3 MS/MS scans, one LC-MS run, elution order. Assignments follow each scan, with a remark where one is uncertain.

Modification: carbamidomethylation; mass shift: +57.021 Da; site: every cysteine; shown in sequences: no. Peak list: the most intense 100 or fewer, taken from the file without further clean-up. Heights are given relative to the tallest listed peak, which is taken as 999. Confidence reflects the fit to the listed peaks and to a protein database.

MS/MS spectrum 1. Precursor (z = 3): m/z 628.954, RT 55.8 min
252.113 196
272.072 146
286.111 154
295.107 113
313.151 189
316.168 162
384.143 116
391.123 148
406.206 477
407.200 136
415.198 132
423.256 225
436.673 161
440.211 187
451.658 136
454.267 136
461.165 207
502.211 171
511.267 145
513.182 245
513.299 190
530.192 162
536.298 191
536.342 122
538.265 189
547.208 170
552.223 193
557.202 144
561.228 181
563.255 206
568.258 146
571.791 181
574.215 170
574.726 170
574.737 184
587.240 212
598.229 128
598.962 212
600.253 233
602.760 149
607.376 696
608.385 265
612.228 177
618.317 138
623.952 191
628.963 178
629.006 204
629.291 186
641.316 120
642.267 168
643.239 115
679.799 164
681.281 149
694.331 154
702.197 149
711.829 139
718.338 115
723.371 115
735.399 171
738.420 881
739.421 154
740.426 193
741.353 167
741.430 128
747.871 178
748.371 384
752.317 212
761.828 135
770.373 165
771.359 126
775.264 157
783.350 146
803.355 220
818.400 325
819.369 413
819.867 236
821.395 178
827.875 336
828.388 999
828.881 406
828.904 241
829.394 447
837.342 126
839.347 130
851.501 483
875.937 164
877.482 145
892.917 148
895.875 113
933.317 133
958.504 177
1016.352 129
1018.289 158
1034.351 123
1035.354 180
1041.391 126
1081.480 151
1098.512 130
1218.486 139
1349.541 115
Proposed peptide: TECNHYNN[Deamidated]IMALYLK 55%; TECNHYN[Deamidated]NIMALYLK 40%
The doubt is over which residue is modified.
Peak labels, taking the likeliest candidate:
316.168 → int. IMA
391.123 → b3
423.256 → y3
451.658 → b7-17^2+
530.192 → int. HYNN[Deamidated]
536.342 → y4
574.215 → b9^2+
607.376 → y5
738.420 → y6
739.421 → y6 M+1
747.871 → y12^2+
819.369 → y13-17^2+
819.867 → y13-17^2+ M+1
827.875 → y13^2+
851.501 → y7
1016.352 → b8-18
1034.351 → b8
1349.541 → b11

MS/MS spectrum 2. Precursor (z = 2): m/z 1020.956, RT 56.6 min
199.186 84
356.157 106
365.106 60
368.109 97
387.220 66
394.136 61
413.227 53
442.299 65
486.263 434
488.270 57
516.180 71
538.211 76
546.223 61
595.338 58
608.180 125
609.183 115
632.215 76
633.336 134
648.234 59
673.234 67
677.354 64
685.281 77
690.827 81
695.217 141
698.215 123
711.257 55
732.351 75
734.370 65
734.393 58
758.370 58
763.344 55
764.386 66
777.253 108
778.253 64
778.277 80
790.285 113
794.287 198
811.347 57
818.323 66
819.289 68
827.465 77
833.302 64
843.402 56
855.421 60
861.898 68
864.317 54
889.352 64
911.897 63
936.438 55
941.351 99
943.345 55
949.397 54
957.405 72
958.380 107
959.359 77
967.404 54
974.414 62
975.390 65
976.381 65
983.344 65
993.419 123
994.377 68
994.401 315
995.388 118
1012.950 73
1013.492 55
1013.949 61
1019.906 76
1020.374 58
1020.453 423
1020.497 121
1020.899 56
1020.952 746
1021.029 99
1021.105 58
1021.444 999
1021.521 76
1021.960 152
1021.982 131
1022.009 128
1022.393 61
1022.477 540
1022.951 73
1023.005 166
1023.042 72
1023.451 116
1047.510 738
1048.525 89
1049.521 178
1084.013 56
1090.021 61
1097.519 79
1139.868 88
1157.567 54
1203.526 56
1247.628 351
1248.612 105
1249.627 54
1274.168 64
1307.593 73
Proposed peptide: GTCQ[Deamidated]CSVSLPDTTFPVDR 95%
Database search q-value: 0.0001
Peak labels:
486.263 → y4
608.180 → b5
633.336 → y5
695.217 → b6
734.393 → y6
777.253 → b7-17
778.253 → b7-17 M+1
794.287 → b7
861.898 → y15^2+
976.381 → b9-18
994.401 → b9
1020.952 → p^2+
1047.510 → y9
1247.628 → y11

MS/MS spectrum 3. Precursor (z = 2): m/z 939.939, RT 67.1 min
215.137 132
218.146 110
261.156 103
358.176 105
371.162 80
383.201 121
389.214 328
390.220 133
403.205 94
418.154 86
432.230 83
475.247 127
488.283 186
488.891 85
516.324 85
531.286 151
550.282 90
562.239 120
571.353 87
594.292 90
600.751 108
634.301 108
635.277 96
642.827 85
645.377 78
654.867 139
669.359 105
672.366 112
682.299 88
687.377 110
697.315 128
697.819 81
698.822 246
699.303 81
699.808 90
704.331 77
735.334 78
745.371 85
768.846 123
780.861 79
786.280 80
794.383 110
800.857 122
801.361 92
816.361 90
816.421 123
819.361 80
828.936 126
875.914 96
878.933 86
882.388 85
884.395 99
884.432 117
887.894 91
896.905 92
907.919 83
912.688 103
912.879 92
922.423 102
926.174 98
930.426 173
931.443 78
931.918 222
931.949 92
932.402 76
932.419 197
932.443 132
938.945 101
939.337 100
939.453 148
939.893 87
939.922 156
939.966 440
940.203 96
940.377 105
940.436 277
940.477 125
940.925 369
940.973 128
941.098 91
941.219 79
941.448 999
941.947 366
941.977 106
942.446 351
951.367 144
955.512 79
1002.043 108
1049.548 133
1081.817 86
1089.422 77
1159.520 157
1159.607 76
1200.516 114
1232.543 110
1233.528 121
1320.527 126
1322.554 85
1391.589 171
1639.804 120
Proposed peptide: IFQVAQELSGEDMHQF 75%
Peak labels:
261.156 → b2
389.214 → b3
390.220 → b3 M+1
488.283 → b4
562.239 → y4
669.359 → b6-18
687.377 → b6
800.857 → y14-18^2+
801.361 → y14-18^2+ M+1
816.421 → b7
1320.527 → y11
1391.589 → y12

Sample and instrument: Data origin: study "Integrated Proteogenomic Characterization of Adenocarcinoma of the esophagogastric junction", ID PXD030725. The analysed material came from Homo sapiens. Proteomic and phosphoproteomic profiling of esophagogastric junction adenocarcinoma tumors and paired normal adjacent tissues from patients. The design supports tumor versus normal adjacent tissue comparisons and comparison of proteomic subtypes among tumors. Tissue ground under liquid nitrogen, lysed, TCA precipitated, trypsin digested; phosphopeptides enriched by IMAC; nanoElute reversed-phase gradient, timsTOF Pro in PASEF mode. Recorded for this sample: material: esophagogastric junction tissue. Enzyme used for proteolysis: trypsin.